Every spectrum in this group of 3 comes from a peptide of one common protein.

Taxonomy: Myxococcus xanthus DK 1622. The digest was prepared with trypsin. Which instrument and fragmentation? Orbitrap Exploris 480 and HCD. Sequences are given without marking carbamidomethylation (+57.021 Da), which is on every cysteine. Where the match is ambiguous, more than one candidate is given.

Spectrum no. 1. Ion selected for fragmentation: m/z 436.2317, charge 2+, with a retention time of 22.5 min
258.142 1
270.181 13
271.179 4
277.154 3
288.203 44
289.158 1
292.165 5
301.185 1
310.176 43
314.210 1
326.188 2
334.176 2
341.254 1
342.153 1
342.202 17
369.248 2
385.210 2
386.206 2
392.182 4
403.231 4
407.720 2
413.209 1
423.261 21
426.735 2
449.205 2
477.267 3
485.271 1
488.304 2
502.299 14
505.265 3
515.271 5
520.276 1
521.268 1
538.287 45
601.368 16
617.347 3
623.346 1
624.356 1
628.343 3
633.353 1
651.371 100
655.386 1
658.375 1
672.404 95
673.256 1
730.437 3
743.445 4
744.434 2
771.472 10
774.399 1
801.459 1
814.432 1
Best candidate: GYLDIYK [99%]
Peak annotations:
258.142 1 ?
270.181 13 ?
271.179 4 ?
277.154 3 YL internal
288.203 44 ?
289.158 1 ?
292.165 5 y2-H2O
301.185 1 ?
310.176 43 y2
314.210 1 ?
326.188 2 y5^2+
334.176 2 b3
341.254 1 ?
342.153 1 ?
342.202 17 LDI internal
369.248 2 ?
385.210 2 ?
386.206 2 ?
392.182 4 YLD internal
403.231 4 ?
407.720 2 y6^2+
413.209 1 ?
423.261 21 y3
426.735 2 ?
449.205 2 b4
477.267 3 ?
485.271 1 ?
488.304 2 ?
502.299 14 ?
505.265 3 YLDI internal
515.271 5 ?
520.276 1 y4-H2O
521.268 1 ?
538.287 45 y4
601.368 16 ?
617.347 3 ?
623.346 1 ?
624.356 1 ?
628.343 3 ?
633.353 1 ?
651.371 100 y5
655.386 1 ?
658.375 1 ?
672.404 95 ?
673.256 1 ?
730.437 3 ?
743.445 4 ?
744.434 2 ?
771.472 10 ?
774.399 1 ?
801.459 1 ?
814.432 1 y6
Apparently also in the isolation window: VVAVVDLR [z=2] - b3 270.181, y2 288.203, b4 369.248, y3 403.231, y4 502.299, y5 601.368, y6 672.404, y7 771.472

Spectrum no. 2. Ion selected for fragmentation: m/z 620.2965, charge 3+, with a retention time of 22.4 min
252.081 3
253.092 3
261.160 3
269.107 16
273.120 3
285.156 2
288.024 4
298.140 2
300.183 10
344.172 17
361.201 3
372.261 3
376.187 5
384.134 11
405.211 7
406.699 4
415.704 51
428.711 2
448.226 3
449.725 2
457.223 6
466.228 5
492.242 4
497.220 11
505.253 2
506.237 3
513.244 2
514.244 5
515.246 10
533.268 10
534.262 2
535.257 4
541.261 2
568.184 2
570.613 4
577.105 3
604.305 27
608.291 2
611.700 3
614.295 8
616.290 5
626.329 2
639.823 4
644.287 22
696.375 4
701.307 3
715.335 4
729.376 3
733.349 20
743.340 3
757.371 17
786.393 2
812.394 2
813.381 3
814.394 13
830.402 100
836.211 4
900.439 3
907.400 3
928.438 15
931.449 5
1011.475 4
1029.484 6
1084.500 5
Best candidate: MHDLFLGNTPEAQTER [99%]
Peak annotations:
252.081 3 ?
253.092 3 HD internal
261.160 3 LF internal
269.107 16 b2
273.120 3 GNT internal
285.156 2 LGN internal
288.024 4 ?
298.140 2 PEA internal
300.183 10 ?
344.172 17 ?
361.201 3 ?
372.261 3 ?
376.187 5 DLF internal
384.134 11 b3
405.211 7 y3
406.699 4 y7-H2O^2+
415.704 51 y7^2+
428.711 2 ?
448.226 3 ?
449.725 2 ?
457.223 6 y8-H2O^2+
466.228 5 y8^2+
492.242 4 ?
497.220 11 b4
505.253 2 ?
506.237 3 b9-H2O^2+
513.244 2 HDLF internal
514.244 5 y9-H2O^2+
515.246 10 b9^2+
533.268 10 y4
534.262 2 ?
535.257 4 ?
541.261 2 ?
568.184 2 ?
570.613 4 ?
577.105 3 ?
604.305 27 y5
608.291 2 ?
611.700 3 ?
614.295 8 prec-H2O^3+
616.290 5 a5
626.329 2 ?
639.823 4 ?
644.287 22 b5
696.375 4 ?
701.307 3 ?
715.335 4 y6-H2O
729.376 3 y13-H2O^2+
733.349 20 y6
743.340 3 ?
757.371 17 b6
786.393 2 a7
812.394 2 y7-H2O
813.381 3 y7-NH3
814.394 13 b7
830.402 100 y7
836.211 4 ?
900.439 3 a8
907.400 3 ?
928.438 15 b8
931.449 5 y8
1011.475 4 b9-H2O
1029.484 6 b9
1084.500 5 y10-H2O

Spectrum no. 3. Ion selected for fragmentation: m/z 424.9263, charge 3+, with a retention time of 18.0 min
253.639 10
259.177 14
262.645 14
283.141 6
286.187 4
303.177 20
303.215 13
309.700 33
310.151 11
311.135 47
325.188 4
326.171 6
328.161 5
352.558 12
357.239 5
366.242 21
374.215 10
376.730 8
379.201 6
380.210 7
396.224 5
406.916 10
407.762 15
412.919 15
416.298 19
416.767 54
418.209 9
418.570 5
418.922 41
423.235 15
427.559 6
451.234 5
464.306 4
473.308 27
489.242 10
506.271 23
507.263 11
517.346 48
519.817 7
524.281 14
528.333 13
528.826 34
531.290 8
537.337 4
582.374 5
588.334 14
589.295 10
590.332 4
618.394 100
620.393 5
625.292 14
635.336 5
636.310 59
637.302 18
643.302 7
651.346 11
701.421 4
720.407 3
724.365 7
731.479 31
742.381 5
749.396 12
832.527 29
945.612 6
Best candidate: QAQITLTTIKR [99%]
Peak annotations:
253.639 10 ?
259.177 14 y4^2+
262.645 14 ?
283.141 6 ?
286.187 4 y2-NH3
303.177 20 ?
303.215 13 y2
309.700 33 y5^2+
310.151 11 b3-H2O
311.135 47 b3-NH3
325.188 4 ?
326.171 6 ?
328.161 5 b3
352.558 12 ?
357.239 5 y6-H2O^2+
366.242 21 y6^2+
374.215 10 ?
376.730 8 ?
379.201 6 ?
380.210 7 ?
396.224 5 ?
406.916 10 ?
407.762 15 y7-H2O^2+
412.919 15 ?
416.298 19 y3
416.767 54 y7^2+
418.209 9 ?
418.570 5 ?
418.922 41 prec-H2O^3+
423.235 15 b4-H2O
427.559 6 ?
451.234 5 ?
464.306 4 y8-H2O^2+
473.308 27 y8^2+
489.242 10 ?
506.271 23 ?
507.263 11 ?
517.346 48 y4
519.817 7 ?
524.281 14 b5-H2O
528.333 13 y9-H2O^2+
528.826 34 y9-NH3^2+
531.290 8 ?
537.337 4 y9^2+
582.374 5 ?
588.334 14 ?
589.295 10 ?
590.332 4 ?
618.394 100 y5
620.393 5 ?
625.292 14 ?
635.336 5 ?
636.310 59 ?
637.302 18 ?
643.302 7 ?
651.346 11 ?
701.421 4 ?
720.407 3 ?
724.365 7 ?
731.479 31 y6
742.381 5 ?
749.396 12 ?
832.527 29 y7
945.612 6 y8

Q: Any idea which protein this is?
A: Fic family protein (MXAN_2985, Q1D829).

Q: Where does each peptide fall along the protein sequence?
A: GYLDIYK (56-62), QAQITLTTIKR (137-147), MHDLFLGNTPEAQTER (148-163).

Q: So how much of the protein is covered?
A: Covered: 34 of 319 residues = 11%.